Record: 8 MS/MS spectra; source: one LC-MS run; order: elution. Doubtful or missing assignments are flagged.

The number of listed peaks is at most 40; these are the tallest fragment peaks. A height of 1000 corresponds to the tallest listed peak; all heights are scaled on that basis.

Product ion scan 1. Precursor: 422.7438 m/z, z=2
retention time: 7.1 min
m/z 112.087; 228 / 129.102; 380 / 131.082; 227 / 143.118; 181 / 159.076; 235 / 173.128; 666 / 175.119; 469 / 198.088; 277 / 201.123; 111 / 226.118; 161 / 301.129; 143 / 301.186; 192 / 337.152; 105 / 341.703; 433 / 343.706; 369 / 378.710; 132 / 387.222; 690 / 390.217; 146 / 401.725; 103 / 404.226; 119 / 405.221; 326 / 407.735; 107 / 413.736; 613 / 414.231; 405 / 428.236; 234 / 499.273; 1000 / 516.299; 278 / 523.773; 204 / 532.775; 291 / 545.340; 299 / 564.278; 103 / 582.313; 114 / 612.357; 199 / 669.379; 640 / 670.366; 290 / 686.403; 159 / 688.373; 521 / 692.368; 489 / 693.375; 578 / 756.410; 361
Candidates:
- ASGIANRR (strong, 90%)
PTMs: none; Bond coverage: 4 of 7; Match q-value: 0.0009
Marked peaks:
m/z 112.087; 228 = imm R-NH3 / 129.102; 380 = unknown / 131.082; 227 = a2 / 143.118; 181 = unknown / 159.076; 235 = b2 / 173.128; 666 = unknown / 175.119; 469 = y1 / 198.088; 277 = b3-H2O / 201.123; 111 = unknown / 226.118; 161 = unknown / 301.129; 143 = unknown / 301.186; 192 = unknown / 337.152; 105 = unknown / 341.703; 433 = unknown / 343.706; 369 = y6++ / 378.710; 132 = y7-NH3++ / 387.222; 690 = y7++ / 390.217; 146 = unknown / 401.725; 103 = unknown / 404.226; 119 = unknown / 405.221; 326 = unknown / 407.735; 107 = unknown / 413.736; 613 = p-H2O++ / 414.231; 405 = p-NH3++ / 428.236; 234 = y3-NH3 / 499.273; 1000 = y4-NH3 / 516.299; 278 = y4 / 523.773; 204 = unknown / 532.775; 291 = unknown / 545.340; 299 = unknown / 564.278; 103 = unknown / 582.313; 114 = unknown / 612.357; 199 = y5-NH3 / 669.379; 640 = y6-NH3 / 670.366; 290 = b7 / 686.403; 159 = y6 / 688.373; 521 = unknown / 692.368; 489 = unknown / 693.375; 578 = unknown / 756.410; 361 = y7-NH3

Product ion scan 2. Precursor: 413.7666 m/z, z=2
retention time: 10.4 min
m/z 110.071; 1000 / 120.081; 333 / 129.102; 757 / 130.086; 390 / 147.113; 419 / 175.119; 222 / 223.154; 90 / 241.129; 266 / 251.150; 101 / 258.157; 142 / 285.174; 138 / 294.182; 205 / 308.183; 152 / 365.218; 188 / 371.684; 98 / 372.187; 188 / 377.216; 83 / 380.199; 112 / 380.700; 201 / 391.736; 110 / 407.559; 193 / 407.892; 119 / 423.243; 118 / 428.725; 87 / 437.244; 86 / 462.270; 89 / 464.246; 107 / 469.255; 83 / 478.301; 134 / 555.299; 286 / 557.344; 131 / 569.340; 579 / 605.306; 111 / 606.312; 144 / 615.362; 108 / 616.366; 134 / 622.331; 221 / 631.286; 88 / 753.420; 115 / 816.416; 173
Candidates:
- LRAPITR (strong, 90%)
PTMs: none; Bond coverage: 2 of 6; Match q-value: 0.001
Marked peaks:
m/z 110.071; 1000 = unknown / 120.081; 333 = unknown / 129.102; 757 = unknown / 130.086; 390 = unknown / 147.113; 419 = unknown / 175.119; 222 = y1 / 223.154; 90 = unknown / 241.129; 266 = unknown / 251.150; 101 = unknown / 258.157; 142 = y2-H2O / 285.174; 138 = unknown / 294.182; 205 = unknown / 308.183; 152 = unknown / 365.218; 188 = unknown / 371.684; 98 = unknown / 372.187; 188 = unknown / 377.216; 83 = unknown / 380.199; 112 = unknown / 380.700; 201 = unknown / 391.736; 110 = unknown / 407.559; 193 = unknown / 407.892; 119 = unknown / 423.243; 118 = unknown / 428.725; 87 = unknown / 437.244; 86 = unknown / 462.270; 89 = unknown / 464.246; 107 = unknown / 469.255; 83 = unknown / 478.301; 134 = unknown / 555.299; 286 = unknown / 557.344; 131 = y5 / 569.340; 579 = unknown / 605.306; 111 = unknown / 606.312; 144 = unknown / 615.362; 108 = unknown / 616.366; 134 = unknown / 622.331; 221 = unknown / 631.286; 88 = unknown / 753.420; 115 = unknown / 816.416; 173 = unknown
Likely co-fragmented peptide: KGEGIHHIAFK/3 at m/z 412.90, with 147.113: y1 | 294.182: y2 | 365.218: y3 | 372.187: b4 | 478.301: y4 | 615.362: y5 | 622.331: b6

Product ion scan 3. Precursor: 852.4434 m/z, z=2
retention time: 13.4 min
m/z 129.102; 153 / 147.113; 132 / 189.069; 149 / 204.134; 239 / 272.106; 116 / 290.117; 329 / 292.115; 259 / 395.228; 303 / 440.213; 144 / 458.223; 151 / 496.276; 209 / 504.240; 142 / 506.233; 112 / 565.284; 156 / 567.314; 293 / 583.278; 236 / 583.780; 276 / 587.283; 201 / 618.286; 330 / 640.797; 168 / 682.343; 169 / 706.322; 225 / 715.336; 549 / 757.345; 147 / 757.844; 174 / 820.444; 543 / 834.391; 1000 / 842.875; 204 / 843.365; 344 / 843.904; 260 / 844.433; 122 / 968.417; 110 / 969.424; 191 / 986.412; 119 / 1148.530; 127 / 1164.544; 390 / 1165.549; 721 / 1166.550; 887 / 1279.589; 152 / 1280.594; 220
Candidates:
- NTGSTVEARPVALNM[Oxidation]K (weak, 60%)
- something unlisted (weak, 40%)
Marked peaks:
m/z 129.102; 153 = y1-H2O / 147.113; 132 = y1 / 189.069; 149 = unknown / 204.134; 239 = unknown / 272.106; 116 = unknown / 290.117; 329 = unknown / 292.115; 259 = unknown / 395.228; 303 = unknown / 440.213; 144 = unknown / 458.223; 151 = unknown / 496.276; 209 = unknown / 504.240; 142 = y4-NH3 / 506.233; 112 = unknown / 565.284; 156 = unknown / 567.314; 293 = unknown / 583.278; 236 = unknown / 583.780; 276 = unknown / 587.283; 201 = unknown / 618.286; 330 = unknown / 640.797; 168 = unknown / 682.343; 169 = unknown / 706.322; 225 = unknown / 715.336; 549 = unknown / 757.345; 147 = unknown / 757.844; 174 = unknown / 820.444; 543 = p-CH4SO++ / 834.391; 1000 = unknown / 842.875; 204 = unknown / 843.365; 344 = unknown / 843.904; 260 = unknown / 844.433; 122 = unknown / 968.417; 110 = unknown / 969.424; 191 = unknown / 986.412; 119 = unknown / 1148.530; 127 = unknown / 1164.544; 390 = unknown / 1165.549; 721 = unknown / 1166.550; 887 = unknown / 1279.589; 152 = unknown / 1280.594; 220 = unknown

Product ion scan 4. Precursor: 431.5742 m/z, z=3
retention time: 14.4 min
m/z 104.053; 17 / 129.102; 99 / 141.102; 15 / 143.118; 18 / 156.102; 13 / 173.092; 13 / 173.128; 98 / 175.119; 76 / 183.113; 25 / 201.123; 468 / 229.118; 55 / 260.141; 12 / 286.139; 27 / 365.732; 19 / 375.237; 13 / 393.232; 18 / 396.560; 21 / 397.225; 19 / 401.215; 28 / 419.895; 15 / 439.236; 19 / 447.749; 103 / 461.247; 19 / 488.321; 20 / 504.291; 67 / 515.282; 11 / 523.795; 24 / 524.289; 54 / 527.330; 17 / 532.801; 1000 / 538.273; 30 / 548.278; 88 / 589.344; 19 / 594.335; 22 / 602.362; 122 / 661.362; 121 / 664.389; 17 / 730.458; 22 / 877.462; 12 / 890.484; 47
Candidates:
- DLGLTVRHPER (very strong, 99%)
PTMs: none; Bond coverage: 8 of 10; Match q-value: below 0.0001
Marked peaks:
m/z 104.053; 17 = unknown / 129.102; 99 = unknown / 141.102; 15 = unknown / 143.118; 18 = unknown / 156.102; 13 = unknown / 173.092; 13 = unknown / 173.128; 98 = unknown / 175.119; 76 = y1 / 183.113; 25 = unknown / 201.123; 468 = a2 / 229.118; 55 = b2 / 260.141; 12 = unknown / 286.139; 27 = b3 / 365.732; 19 = unknown / 375.237; 13 = unknown / 393.232; 18 = y10+++ / 396.560; 21 = unknown / 397.225; 19 = y6++ / 401.215; 28 = y3 / 419.895; 15 = unknown / 439.236; 19 = y7-NH3++ / 447.749; 103 = y7++ / 461.247; 19 = unknown / 488.321; 20 = unknown / 504.291; 67 = y8++ / 515.282; 11 = unknown / 523.795; 24 = y9-H2O++ / 524.289; 54 = y9-NH3++ / 527.330; 17 = unknown / 532.801; 1000 = y9++ / 538.273; 30 = y4 / 548.278; 88 = unknown / 589.344; 19 = y10++ / 594.335; 22 = unknown / 602.362; 122 = unknown / 661.362; 121 = unknown / 664.389; 17 = unknown / 730.458; 22 = unknown / 877.462; 12 = y7-NH3 / 890.484; 47 = unknown

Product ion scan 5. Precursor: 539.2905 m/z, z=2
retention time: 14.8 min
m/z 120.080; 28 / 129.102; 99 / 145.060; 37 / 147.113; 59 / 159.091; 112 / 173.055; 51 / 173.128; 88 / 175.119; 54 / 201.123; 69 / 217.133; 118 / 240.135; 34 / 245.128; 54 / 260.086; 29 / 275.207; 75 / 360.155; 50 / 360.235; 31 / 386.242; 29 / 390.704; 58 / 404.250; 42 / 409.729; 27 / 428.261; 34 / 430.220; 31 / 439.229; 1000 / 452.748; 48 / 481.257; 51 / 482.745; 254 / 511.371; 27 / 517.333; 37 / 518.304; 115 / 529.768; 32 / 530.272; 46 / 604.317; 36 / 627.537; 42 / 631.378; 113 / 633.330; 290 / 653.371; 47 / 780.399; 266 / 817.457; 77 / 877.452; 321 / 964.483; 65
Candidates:
- ISPFDSAGKR (very strong, 99%)
PTMs: none; Bond coverage: 7 of 9; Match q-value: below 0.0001
Marked peaks:
m/z 120.080; 28 = imm F / 129.102; 99 = unknown / 145.060; 37 = unknown / 147.113; 59 = unknown / 159.091; 112 = unknown / 173.055; 51 = unknown / 173.128; 88 = a2 / 175.119; 54 = y1 / 201.123; 69 = b2 / 217.133; 118 = PF-CO internal / 240.135; 34 = unknown / 245.128; 54 = PF internal / 260.086; 29 = unknown / 275.207; 75 = unknown / 360.155; 50 = PFD internal / 360.235; 31 = y3 / 386.242; 29 = unknown / 390.704; 58 = y7++ / 404.250; 42 = unknown / 409.729; 27 = unknown / 428.261; 34 = unknown / 430.220; 31 = y8-H2O++ / 439.229; 1000 = y8++ / 452.748; 48 = unknown / 481.257; 51 = unknown / 482.745; 254 = y9++ / 511.371; 27 = unknown / 517.333; 37 = unknown / 518.304; 115 = y5 / 529.768; 32 = unknown / 530.272; 46 = unknown / 604.317; 36 = unknown / 627.537; 42 = unknown / 631.378; 113 = unknown / 633.330; 290 = y6 / 653.371; 47 = unknown / 780.399; 266 = y7 / 817.457; 77 = unknown / 877.452; 321 = y8 / 964.483; 65 = y9
Likely co-fragmented peptide: DGSWNIEKK/2 at m/z 538.77, with 147.113: y1 | 173.055: b2 | 260.086: b3 | 275.207: y2 | 404.250: y3 | 517.333: y4 | 631.378: y5 | 817.457: y6

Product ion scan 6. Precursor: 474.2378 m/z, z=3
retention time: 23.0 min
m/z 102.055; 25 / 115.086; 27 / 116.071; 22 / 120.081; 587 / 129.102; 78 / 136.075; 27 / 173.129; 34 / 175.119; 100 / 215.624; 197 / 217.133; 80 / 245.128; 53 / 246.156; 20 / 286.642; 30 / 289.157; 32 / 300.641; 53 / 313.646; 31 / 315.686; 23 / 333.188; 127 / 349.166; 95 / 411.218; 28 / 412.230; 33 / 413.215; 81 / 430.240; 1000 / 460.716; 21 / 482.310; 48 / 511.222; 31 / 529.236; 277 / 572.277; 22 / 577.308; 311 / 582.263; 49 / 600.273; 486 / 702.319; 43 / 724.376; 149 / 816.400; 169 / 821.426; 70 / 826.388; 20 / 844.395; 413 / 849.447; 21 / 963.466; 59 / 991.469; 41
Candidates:
- ERQDAPFFPSAR (very strong, 99%)
PTMs: none; Bond coverage: 8 of 11; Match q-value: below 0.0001
Marked peaks:
m/z 102.055; 25 = a1 / 115.086; 27 = unknown / 116.071; 22 = unknown / 120.081; 587 = imm F / 129.102; 78 = unknown / 136.075; 27 = unknown / 173.129; 34 = unknown / 175.119; 100 = y1 / 215.624; 197 = y4++ / 217.133; 80 = PF-CO internal / 245.128; 53 = PF internal / 246.156; 20 = y2 / 286.642; 30 = unknown / 289.157; 32 = y5++ / 300.641; 53 = b5++ / 313.646; 31 = unknown / 315.686; 23 = unknown / 333.188; 127 = y3 / 349.166; 95 = b6++ / 411.218; 28 = y7++ / 412.230; 33 = y4-H2O / 413.215; 81 = y4-NH3 / 430.240; 1000 = y4 / 460.716; 21 = unknown / 482.310; 48 = unknown / 511.222; 31 = b4-H2O / 529.236; 277 = b4 / 572.277; 22 = a5 / 577.308; 311 = y5 / 582.263; 49 = b5-H2O / 600.273; 486 = b5 / 702.319; 43 = unknown / 724.376; 149 = y6 / 816.400; 169 = a7 / 821.426; 70 = y7 / 826.388; 20 = b7-H2O / 844.395; 413 = b7 / 849.447; 21 = unknown / 963.466; 59 = a8 / 991.469; 41 = b8

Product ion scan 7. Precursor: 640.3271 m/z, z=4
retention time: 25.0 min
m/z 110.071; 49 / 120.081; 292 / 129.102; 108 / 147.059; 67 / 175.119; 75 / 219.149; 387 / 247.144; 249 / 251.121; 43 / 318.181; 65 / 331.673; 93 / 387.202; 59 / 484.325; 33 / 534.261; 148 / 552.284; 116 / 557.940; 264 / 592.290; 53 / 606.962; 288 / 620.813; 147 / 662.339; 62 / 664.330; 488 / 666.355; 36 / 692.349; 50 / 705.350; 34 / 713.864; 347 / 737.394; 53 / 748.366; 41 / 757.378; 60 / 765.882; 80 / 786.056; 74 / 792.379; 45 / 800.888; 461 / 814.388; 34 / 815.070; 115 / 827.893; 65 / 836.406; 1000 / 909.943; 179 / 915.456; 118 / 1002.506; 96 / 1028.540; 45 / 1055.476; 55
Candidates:
- SVVRDEATGLFTVKTSGQNYETR (strong, 90%)
PTMs: none; Bond coverage: 7 of 22; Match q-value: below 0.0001
Marked peaks:
m/z 110.071; 49 = unknown / 120.081; 292 = imm F / 129.102; 108 = unknown / 147.059; 67 = unknown / 175.119; 75 = y1 / 219.149; 387 = unknown / 247.144; 249 = unknown / 251.121; 43 = unknown / 318.181; 65 = unknown / 331.673; 93 = unknown / 387.202; 59 = y3-H2O / 484.325; 33 = unknown / 534.261; 148 = unknown / 552.284; 116 = unknown / 557.940; 264 = unknown / 592.290; 53 = y10++ / 606.962; 288 = unknown / 620.813; 147 = unknown / 662.339; 62 = unknown / 664.330; 488 = unknown / 666.355; 36 = unknown / 692.349; 50 = y12++ / 705.350; 34 = unknown / 713.864; 347 = unknown / 737.394; 53 = unknown / 748.366; 41 = unknown / 757.378; 60 = b7 / 765.882; 80 = y13++ / 786.056; 74 = unknown / 792.379; 45 = unknown / 800.888; 461 = unknown / 814.388; 34 = unknown / 815.070; 115 = unknown / 827.893; 65 = unknown / 836.406; 1000 = unknown / 909.943; 179 = unknown / 915.456; 118 = b9 / 1002.506; 96 = unknown / 1028.540; 45 = b10 / 1055.476; 55 = y9

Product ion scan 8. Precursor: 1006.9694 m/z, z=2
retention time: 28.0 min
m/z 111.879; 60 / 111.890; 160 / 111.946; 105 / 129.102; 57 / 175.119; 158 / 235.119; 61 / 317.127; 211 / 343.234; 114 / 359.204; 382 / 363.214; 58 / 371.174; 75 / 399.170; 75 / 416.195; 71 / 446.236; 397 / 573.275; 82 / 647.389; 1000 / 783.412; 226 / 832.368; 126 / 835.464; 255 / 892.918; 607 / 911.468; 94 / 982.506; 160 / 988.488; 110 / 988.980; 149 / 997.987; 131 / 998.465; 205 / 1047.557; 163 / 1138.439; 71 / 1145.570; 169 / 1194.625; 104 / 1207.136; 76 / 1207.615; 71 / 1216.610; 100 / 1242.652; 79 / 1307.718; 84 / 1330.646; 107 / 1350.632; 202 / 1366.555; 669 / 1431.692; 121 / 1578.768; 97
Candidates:
- IDMASSNMNMRDPVLYR (weak, 60%)
- something unlisted (weak, 40%)
Marked peaks:
m/z 111.879; 60 = unknown / 111.890; 160 = unknown / 111.946; 105 = unknown / 129.102; 57 = unknown / 175.119; 158 = y1 / 235.119; 61 = unknown / 317.127; 211 = unknown / 343.234; 114 = unknown / 359.204; 382 = unknown / 363.214; 58 = unknown / 371.174; 75 = unknown / 399.170; 75 = unknown / 416.195; 71 = unknown / 446.236; 397 = unknown / 573.275; 82 = unknown / 647.389; 1000 = y5 / 783.412; 226 = unknown / 832.368; 126 = unknown / 835.464; 255 = unknown / 892.918; 607 = y15++ / 911.468; 94 = unknown / 982.506; 160 = unknown / 988.488; 110 = unknown / 988.980; 149 = unknown / 997.987; 131 = unknown / 998.465; 205 = p-NH3++ / 1047.557; 163 = unknown / 1138.439; 71 = unknown / 1145.570; 169 = y9-H2O / 1194.625; 104 = unknown / 1207.136; 76 = unknown / 1207.615; 71 = unknown / 1216.610; 100 = unknown / 1242.652; 79 = unknown / 1307.718; 84 = unknown / 1330.646; 107 = unknown / 1350.632; 202 = unknown / 1366.555; 669 = b12 / 1431.692; 121 = unknown / 1578.768; 97 = unknown

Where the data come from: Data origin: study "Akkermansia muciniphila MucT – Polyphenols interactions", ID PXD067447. Organism of origin: Akkermansia muciniphila ATCC BAA-835. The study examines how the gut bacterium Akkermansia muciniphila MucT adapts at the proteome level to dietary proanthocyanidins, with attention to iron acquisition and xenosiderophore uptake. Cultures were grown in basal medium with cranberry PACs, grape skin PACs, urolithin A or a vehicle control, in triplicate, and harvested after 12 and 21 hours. Experimental condition: strain: MucT (ATCC BAA-835); material: cells; medium: basal medium; treatment: vehicle control; time: 21 h. Digestion was done with trypsin. Fragmentation was carried out by HCD, with Orbitrap Exploris 480 as the instrument.